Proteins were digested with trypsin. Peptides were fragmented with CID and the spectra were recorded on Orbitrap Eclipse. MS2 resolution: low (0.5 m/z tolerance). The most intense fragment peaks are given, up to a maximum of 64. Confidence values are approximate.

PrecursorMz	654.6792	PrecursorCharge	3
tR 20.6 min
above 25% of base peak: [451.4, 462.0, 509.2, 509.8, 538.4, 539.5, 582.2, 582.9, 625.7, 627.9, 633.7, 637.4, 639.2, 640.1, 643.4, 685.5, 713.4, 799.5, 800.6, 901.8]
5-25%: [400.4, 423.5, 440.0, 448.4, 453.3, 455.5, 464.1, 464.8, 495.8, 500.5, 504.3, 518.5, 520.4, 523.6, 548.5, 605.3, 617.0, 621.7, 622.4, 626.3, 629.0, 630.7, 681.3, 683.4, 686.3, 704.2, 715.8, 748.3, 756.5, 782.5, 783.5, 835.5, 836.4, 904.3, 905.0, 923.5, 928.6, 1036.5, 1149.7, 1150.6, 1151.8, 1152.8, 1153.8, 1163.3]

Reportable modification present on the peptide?
Yes, the peptide bears a TMTpro tag on the N-terminus, oxidation on M9 and a TMTpro tag on K11.

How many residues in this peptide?
11 residues.

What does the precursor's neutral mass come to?
M = (m/z − 1.00728) × 3 = 1961.016 Da.

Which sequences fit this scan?
(+304.21)-YHTESLQNM(+15.99)SK(+304.21) - 99%

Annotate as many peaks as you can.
{"y4 2+": 400.4, "y1": 451.4, "b5 2+": 462.0, "b6 2+": 518.5, "y2": 538.4, "b7 2+": 582.2, "b2": 605.3, "b8 2+": 639.2, "y3": 685.5, "y3 isotope": 686.3, "b10 2+": 756.5, "y4-NH3": 782.5, "y4": 799.5, "y4 isotope": 800.6, "b4": 835.5}

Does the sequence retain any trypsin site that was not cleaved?
No missed cleavages.

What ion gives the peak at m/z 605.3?
For m/z 605.3, the assignment is b2: the first 2 residues (YH), charge 1+.

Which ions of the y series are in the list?
y1, y2, y3 and y4.

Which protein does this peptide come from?
Protein HEXIM1 (HEXIM1, O94992), residues 274 to 284.